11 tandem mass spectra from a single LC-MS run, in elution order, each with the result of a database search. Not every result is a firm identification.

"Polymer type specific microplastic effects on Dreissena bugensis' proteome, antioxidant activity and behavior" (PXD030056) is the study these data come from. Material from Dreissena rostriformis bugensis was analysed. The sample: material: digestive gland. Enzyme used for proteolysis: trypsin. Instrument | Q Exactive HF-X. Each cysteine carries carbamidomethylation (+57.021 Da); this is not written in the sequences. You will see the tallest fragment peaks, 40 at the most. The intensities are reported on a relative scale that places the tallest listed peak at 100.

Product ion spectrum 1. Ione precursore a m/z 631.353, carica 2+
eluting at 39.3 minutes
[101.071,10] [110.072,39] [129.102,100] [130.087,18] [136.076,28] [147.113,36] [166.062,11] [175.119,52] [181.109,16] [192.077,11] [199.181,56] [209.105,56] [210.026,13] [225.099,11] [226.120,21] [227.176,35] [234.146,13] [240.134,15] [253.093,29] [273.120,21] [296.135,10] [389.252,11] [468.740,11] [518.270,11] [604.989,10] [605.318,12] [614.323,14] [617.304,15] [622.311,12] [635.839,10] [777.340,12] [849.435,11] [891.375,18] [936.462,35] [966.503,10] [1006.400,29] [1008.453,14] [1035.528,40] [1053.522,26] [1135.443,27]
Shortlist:
* LIVSGSDDKTVK, 90%
Matched intensity: 38%
Neutral mass: 1260.691 Da
Order taken from the database: G5-V11
Peak annotations: 129.10 [y1-H2O] | 130.09 [y1-NH3] | 147.11 [y1] | 199.18 [a2] | 227.18 [b2] | 468.74 [y9^2] | 518.27 [y10^2] | 849.44 [y8] | 936.46 [y9] | 1035.53 [y10]

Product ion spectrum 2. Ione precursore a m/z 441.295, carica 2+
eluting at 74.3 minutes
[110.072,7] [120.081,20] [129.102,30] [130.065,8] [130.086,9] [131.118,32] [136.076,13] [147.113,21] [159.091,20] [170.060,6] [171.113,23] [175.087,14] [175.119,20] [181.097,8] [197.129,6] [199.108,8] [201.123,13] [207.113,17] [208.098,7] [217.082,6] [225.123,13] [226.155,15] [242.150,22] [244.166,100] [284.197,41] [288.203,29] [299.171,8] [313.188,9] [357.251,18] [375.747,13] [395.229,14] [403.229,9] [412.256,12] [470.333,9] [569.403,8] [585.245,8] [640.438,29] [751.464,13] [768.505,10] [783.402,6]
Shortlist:
* IQAVLLPK, 99%
Matched intensity: 60%
Neutral mass: 880.575 Da
Order taken from the database: none
Peak annotations: 129.10 [y1-H2O] | 130.09 [y1-NH3] | 147.11 [y1] | 171.11 [internal AV] | 225.12 [b2-NH3] | 226.16 [y2-H2O] | 242.15 [b2] | 244.17 [y2] | 284.20 [internal AVL] | 299.17 [internal QAV] | 313.19 [b3] | 357.25 [y3] | 395.23 [b4-NH3] | 412.26 [b4] | 470.33 [y4] | 569.40 [y5] | 640.44 [y6] | 751.46 [y7-NH3] | 768.51 [y7]

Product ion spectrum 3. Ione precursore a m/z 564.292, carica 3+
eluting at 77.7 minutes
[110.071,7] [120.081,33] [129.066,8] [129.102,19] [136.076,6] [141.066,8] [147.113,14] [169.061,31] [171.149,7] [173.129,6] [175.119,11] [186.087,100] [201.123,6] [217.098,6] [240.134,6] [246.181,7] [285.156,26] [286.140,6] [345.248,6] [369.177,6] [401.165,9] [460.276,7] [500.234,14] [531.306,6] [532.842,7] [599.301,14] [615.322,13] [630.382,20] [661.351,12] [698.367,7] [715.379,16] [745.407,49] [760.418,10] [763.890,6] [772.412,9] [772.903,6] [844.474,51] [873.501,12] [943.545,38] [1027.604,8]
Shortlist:
* ANEVSSMVLVGDVKDK, 90%
Matched intensity: 31%
Neutral mass: 1689.854 Da
Order taken from the database: A1-N2, E3-V8, G11-D15
Peak annotations: 129.10 [y1-H2O] | 147.11 [y1] | 169.06 [b2-NH3] | 186.09 [b2] | 661.35 [y6] | 760.42 [y7] | 873.50 [y8]

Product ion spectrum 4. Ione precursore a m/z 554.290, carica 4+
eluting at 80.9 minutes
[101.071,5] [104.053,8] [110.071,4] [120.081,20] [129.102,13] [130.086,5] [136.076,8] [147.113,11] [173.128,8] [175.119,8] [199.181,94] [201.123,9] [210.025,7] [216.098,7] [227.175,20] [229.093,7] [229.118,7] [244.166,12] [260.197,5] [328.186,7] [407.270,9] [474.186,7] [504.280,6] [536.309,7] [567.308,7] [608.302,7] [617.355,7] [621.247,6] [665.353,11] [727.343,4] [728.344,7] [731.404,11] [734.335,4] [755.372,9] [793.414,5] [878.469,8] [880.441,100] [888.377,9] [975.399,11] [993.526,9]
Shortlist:
* LDVAPDKTHVGVVQFSNYPK, 90%
Matched intensity: 25%
Neutral mass: 2213.131 Da
Order taken from the database: L1-D2, A4-Q14, S16-Y18
Peak annotations: 101.07 [imm. Q] | 110.07 [imm. H] | 120.08 [imm. F] | 129.10 [y1-H2O] | 130.09 [y1-NH3] | 136.08 [imm. Y] | 147.11 [y1] | 201.12 [a2] | 229.12 [b2] | 244.17 [y2] | 328.19 [b3] | 608.30 [y5] | 755.37 [y6] | 993.53 [y18^2]

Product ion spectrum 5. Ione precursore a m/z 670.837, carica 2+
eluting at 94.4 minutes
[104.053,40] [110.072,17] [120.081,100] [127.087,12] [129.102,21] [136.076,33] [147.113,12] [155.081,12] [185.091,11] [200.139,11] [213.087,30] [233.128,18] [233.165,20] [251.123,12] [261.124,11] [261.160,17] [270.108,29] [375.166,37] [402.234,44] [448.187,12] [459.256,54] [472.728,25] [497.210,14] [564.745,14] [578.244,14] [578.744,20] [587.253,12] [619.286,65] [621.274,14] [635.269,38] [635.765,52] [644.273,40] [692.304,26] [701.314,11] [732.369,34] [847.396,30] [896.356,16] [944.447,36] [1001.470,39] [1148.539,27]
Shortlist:
* LFFIQACQGEK, 65%
* none of these, 35%
Neutral mass: 1339.659 Da
Peak annotations: 120.08 [imm. F] | 129.10 [y1-H2O] | 147.11 [y1] | 233.17 [a2] | 261.16 [b2] | 621.27 [y5] | 692.30 [y6]

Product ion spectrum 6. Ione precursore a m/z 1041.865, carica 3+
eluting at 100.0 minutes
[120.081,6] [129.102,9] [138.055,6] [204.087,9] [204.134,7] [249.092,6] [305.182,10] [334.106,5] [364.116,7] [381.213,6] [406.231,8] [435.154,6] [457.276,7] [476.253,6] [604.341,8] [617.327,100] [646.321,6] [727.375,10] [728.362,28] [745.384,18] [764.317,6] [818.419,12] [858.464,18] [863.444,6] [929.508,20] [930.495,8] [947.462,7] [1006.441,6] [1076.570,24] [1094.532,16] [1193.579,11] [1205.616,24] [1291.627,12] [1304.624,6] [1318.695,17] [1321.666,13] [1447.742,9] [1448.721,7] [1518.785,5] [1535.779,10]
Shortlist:
* KSQIFSTAADNQPTVTIQVFEGERPMTK, 90%
Matched intensity: 23%
Neutral mass: 3122.573 Da
Order taken from the database: K1-I4, S6-Q12, P13-V15, T16-I17, Q18-V19, G22-R24, P25-K28
Peak annotations: 120.08 [imm. F] | 129.10 [y1-H2O] | 457.28 [b4] | 476.25 [y4] | 604.34 [b5] | 646.32 [b12^2] | 818.42 [y7] | 947.46 [y8] | 1094.53 [y9] | 1291.63 [b12] | 1304.62 [y11-NH3] | 1321.67 [y11] | 1535.78 [y13]
Another precursor seems to contribute: VTTM(+15.99)DAELEFAIQPNTTGK, 2+, precursor 1041.51. Ions: 204.13 [y2] | 305.18 [y3] | 406.23 [y4] | 617.33 [y6] | 745.38 [y7] | 764.32 [b7] | 858.46 [y8] | 929.51 [y9] | 1006.44 [b9] | 1076.57 [y10] | 1205.62 [y11] | 1318.70 [y12] | 1447.74 [y13] | 1518.79 [y14]

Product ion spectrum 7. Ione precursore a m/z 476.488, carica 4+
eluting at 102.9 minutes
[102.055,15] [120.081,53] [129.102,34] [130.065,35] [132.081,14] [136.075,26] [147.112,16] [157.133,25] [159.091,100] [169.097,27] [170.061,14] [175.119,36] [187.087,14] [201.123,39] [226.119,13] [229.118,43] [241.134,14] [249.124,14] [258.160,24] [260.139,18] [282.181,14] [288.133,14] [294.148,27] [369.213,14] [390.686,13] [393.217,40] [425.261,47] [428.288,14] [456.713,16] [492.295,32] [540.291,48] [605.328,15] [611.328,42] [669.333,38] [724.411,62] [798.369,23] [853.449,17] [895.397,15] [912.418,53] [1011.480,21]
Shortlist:
* DKTFLTWVNEEDHLR, 98%
Matched intensity: 49%
Neutral mass: 1901.923 Da
Order taken from the database: D1-L5, T6-W7, H13-L14
Peak annotations: 102.06 [imm. E] | 120.08 [imm. F] | 159.09 [imm. W] | 175.12 [y1] | 226.12 [b2-H2O] | 249.12 [internal TF] | 260.14 [internal TW-CO] | 288.13 [internal TW] | 390.69 [y6-H2O^2] | 425.26 [y3] | 456.71 [y7^2] | 540.29 [y4] | 605.33 [b5] | 669.33 [y5] | 798.37 [y6] | 895.40 [y7-NH3] | 912.42 [y7] | 1011.48 [y8]

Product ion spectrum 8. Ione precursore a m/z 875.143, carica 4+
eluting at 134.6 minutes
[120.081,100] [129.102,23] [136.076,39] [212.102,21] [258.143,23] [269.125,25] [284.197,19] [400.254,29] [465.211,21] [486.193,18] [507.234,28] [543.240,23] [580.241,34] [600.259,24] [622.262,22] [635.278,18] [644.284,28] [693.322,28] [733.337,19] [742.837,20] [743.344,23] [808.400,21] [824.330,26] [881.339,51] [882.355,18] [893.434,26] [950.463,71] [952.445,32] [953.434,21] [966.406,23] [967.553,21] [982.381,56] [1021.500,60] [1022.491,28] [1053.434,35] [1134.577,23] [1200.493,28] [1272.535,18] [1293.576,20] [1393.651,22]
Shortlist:
* QTFSGHESDINAITYFPNGFAFATGSDDATCR, 90%
Matched intensity: 47%
Neutral mass: 3496.543 Da
Order taken from the database: Q1-A12, I13-A21, S26-D27, A29-R32
Peak annotations: 120.08 [imm. F] | 136.08 [imm. Y] | 212.10 [b2-H2O] | 269.13 [internal PNG] | 486.19 [b9-H2O^2] | 507.23 [y4] | 600.26 [b11-NH3^2] | 622.26 [y5] | 635.28 [b12-H2O^2] | 644.28 [b12^2] | 742.84 [b14-NH3^2] | 743.34 [b14-NH3^2 isotope] | 824.33 [y7] | 881.34 [y8] | 982.38 [y9] | 1053.43 [y10] | 1200.49 [y11]

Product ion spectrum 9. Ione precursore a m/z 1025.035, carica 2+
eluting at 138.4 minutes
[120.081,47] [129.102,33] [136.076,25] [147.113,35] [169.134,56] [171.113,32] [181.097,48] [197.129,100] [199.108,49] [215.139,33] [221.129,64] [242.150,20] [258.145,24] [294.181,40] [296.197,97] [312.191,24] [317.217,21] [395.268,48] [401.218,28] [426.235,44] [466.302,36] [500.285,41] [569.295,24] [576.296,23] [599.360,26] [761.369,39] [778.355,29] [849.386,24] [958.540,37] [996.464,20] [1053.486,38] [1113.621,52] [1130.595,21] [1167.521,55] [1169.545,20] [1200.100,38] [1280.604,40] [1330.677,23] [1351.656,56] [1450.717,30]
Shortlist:
* FGVPVVVAINGFASDTQAEK, 98%
Matched intensity: 47%
Neutral mass: 2048.055 Da
Order taken from the database: F1-P4, S14-D15, T16-E19
Peak annotations: 120.08 [imm. F] | 129.10 [y1-H2O] | 147.11 [y1] | 258.15 [y2-H2O] | 296.20 [internal VPV] | 395.27 [internal VPVV] | 401.22 [b4] | 466.30 [internal PVVVA] | 500.29 [b5] | 576.30 [y5] | 599.36 [b6] | 778.36 [y7] | 849.39 [y8] | 996.46 [y9] | 1053.49 [y10] | 1167.52 [y11] | 1280.60 [y12] | 1351.66 [y13] | 1450.72 [y14]

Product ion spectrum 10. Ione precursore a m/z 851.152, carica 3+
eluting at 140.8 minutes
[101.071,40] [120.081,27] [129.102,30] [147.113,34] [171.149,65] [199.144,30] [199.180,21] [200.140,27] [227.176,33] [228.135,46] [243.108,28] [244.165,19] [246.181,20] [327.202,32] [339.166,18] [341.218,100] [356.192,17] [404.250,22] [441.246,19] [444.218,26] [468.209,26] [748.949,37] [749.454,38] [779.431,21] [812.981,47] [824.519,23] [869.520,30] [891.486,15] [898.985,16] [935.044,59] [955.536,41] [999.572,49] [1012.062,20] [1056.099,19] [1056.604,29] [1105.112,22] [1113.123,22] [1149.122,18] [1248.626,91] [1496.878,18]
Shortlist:
* VVQNLEMLQGALFQRPPLISAVK, 99%
Matched intensity: 67%
Neutral mass: 2550.434 Da
Order taken from the database: G10-R15, P16-I19, S20-A21
Peak annotations: 101.07 [imm. Q] | 120.08 [imm. F] | 129.10 [y1-H2O] | 147.11 [y1] | 171.15 [a2] | 199.14 [b2] | 199.18 [internal LI-CO] | 200.14 [internal VQ-CO] | 227.18 [internal LI] | 228.14 [internal VQ] | 243.11 [internal QN] | 246.18 [y2] | 327.20 [b3] | 356.19 [internal QNL] | 404.25 [y4] | 441.25 [b4] | 748.95 [y14^2] | 749.45 [y14^2 isotope] | 812.98 [y15^2] | 824.52 [y8] | 869.52 [y16^2] | 935.04 [y17^2] | 999.57 [y18^2] | 1056.10 [y19^2] | 1056.60 [y19^2 isotope] | 1113.12 [y20^2] | 1496.88 [y14]

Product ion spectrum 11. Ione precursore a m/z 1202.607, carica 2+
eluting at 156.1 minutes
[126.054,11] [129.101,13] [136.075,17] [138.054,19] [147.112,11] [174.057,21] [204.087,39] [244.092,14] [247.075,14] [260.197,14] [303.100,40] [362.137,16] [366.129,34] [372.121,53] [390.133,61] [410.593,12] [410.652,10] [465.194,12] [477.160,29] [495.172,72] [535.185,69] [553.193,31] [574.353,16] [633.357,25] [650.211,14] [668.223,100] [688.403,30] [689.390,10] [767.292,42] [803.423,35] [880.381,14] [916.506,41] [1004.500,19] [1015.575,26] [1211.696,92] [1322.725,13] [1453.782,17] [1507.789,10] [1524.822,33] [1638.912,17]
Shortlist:
* (+42.01)-MESYDVIANQPVVIDNGSGIIK, 99%
Matched intensity: 81%
Neutral mass: 2403.199 Da
Order taken from the database: N9-Q10, P11-V12, G17-I20
Peak annotations: 129.10 [y1-H2O] | 136.08 [imm. Y] | 147.11 [y1] | 174.06 [b1] | 260.20 [y2] | 303.10 [b2] | 362.14 [a3] | 366.13 [internal SYD] | 372.12 [b3-H2O] | 390.13 [b3] | 465.19 [internal SYDV] | 495.17 [internal ESYD] | 535.19 [b4-H2O] | 553.19 [b4] | 574.35 [y6] | 650.21 [b5-H2O] | 668.22 [b5] | 688.40 [y7] | 767.29 [b6] | 803.42 [y8] | 880.38 [b7] | 916.51 [y9] | 1015.58 [y10] | 1211.70 [y12] | 1322.73 [y13-NH3] | 1453.78 [y14] | 1507.79 [y15-NH3] | 1524.82 [y15]